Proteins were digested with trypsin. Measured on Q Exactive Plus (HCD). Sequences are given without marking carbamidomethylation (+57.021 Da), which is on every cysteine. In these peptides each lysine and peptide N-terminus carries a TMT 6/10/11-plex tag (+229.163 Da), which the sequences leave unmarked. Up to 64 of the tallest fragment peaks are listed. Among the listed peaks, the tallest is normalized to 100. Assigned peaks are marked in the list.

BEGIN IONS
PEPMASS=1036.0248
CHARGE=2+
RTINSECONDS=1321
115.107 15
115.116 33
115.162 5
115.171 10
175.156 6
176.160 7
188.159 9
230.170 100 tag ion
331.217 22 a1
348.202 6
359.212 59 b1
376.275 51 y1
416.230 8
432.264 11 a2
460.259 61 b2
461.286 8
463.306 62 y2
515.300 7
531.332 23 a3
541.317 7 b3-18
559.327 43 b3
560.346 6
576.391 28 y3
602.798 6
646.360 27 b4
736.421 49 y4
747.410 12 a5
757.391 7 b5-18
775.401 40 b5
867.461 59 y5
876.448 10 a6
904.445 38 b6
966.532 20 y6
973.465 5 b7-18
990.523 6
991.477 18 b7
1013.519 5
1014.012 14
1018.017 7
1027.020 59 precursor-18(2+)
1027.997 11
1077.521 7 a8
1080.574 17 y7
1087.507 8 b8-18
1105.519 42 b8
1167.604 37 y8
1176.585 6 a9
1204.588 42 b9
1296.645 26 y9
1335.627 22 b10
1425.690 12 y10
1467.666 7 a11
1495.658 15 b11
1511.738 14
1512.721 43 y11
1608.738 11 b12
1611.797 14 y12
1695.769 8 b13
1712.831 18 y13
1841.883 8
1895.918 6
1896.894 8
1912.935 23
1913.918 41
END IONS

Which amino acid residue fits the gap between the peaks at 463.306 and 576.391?
Between the peaks lies a gap of 113.085, matching leucine or isoleucine (L/I), for which the residue mass is 113.084.

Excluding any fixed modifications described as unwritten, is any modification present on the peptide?
The answer is no.

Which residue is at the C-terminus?
Lysine [K].

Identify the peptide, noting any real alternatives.
* ETVSEESNVMCLSK [very strong]